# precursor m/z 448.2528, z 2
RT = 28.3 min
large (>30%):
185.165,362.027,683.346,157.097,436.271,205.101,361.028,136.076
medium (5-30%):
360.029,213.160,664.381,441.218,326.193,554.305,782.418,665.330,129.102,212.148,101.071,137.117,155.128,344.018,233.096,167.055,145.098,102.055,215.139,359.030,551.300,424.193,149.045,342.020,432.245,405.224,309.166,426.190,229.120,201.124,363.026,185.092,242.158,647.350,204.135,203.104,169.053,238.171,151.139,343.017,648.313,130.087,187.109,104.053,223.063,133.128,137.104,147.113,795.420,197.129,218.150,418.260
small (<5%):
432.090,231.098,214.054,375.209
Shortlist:
* LVEIDNGK(+8)	99%
Mods: a heavy SILAC label on K8; Matched intensity: 36%; Species: Homo sapiens; Precursor neutral mass: 894.491 Da; Stretches of unproven order: none
Fragment ions: 155.128 [y1+], 212.148 [y2+], 326.193 [y3+], 441.218 [y4+], 554.305 [y5+], 683.346 [y6+], 782.418 [y7+], 213.160 [b2+], 137.117 [y1-H2O+], 309.166 [y3-NH3+], 424.193 [y4-NH3+], 665.330 [y6-H2O+], 185.165 [a2+], 102.055 [immonium E]

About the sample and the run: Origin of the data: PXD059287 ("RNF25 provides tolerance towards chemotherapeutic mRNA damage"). Sample from Homo sapiens. Proteolysis: trypsin. How were the spectra acquired? On Q Exactive Plus, using HCD.